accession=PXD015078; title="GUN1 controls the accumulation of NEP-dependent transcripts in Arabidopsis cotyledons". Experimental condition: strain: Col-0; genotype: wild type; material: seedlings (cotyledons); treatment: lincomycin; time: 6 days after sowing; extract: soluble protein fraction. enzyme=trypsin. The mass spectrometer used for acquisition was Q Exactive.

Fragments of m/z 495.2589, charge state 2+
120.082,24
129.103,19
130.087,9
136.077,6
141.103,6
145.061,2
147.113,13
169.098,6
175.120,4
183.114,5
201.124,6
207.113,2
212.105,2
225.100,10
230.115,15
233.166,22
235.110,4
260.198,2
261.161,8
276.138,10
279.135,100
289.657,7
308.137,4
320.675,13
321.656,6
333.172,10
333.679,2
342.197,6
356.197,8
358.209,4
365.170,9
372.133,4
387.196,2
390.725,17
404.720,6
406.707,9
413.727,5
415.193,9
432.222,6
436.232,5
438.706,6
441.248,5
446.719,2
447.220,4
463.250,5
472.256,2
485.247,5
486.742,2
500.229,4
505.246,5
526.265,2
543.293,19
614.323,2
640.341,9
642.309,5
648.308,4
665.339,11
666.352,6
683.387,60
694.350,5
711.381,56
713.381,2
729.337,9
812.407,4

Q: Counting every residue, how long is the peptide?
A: 8 residues.

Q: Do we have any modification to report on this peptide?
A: None to report.

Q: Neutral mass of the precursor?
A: From (m/z − 1.00728) × 2 we get 988.503 Da.

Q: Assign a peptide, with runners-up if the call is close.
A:
1. REEKPAPY (confidence 90%)

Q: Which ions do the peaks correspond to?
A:
y2	279.14
y4	447.22
b3	415.19
b4	543.29
b5	640.34
b5²⁺	320.68
b6	711.38
b6²⁺	356.20
b7²⁺	404.72
b4-NH3	526.27
b6-NH3	694.35
a3	387.20
a6	683.39
parent-NH3²⁺	486.74
immonium Y	136.08

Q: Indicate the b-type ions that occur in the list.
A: b3, b4, b5, b6 and b7.

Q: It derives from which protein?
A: Ribonuclease TUDOR 1 (TSN1, Q8VZG7), residues 426 to 433 (not unique: other genes encoding it, 4).